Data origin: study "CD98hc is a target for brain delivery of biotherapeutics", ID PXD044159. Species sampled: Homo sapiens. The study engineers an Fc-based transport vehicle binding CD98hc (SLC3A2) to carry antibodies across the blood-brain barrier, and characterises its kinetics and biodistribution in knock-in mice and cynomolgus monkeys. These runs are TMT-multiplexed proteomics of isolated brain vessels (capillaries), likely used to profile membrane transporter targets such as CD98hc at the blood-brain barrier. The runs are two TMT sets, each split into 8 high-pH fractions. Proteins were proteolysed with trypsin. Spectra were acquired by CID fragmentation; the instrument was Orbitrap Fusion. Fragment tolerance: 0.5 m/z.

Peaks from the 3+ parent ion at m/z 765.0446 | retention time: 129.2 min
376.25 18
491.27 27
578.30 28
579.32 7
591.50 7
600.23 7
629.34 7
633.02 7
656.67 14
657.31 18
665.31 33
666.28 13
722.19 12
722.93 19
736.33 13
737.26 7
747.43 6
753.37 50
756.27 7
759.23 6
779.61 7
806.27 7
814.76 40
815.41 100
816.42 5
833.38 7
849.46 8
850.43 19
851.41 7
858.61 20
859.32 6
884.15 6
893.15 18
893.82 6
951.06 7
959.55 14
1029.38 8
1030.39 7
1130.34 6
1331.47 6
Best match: NM[+15.9949]DPLNDNVTSLLNASSDK[+229.1629] (moderate); alternatively NMDP[+15.9949]LNDNVTSLLNASSDK[+229.1629] (very weak)
These differ only in where the modification sits.
Source protein: Myosin-11 (MYH11, P35749)
Position in protein: 595-613
Observed mass: 2292.112 Da
Fragment assignments, taking the likeliest candidate:
ion	m/z
y1	376.25
y2	491.27
y3	578.30
y3 13C	579.32
b11-18(2+)	600.23
y10(2+)	633.02
b12-18(2+)	656.67
y4	665.31
y4 13C	666.28
b13(2+)	722.19
y5	736.33
y5 13C	737.26
precursor-18(3+)	759.23
b14(2+)	779.61
b15(2+)	814.76
y6-17	833.38
b16-18(2+)	849.46
y6	850.43
y6 13C	851.41
b16(2+)	858.61
b17-18(2+)	893.15
b9	1029.38
b10	1130.34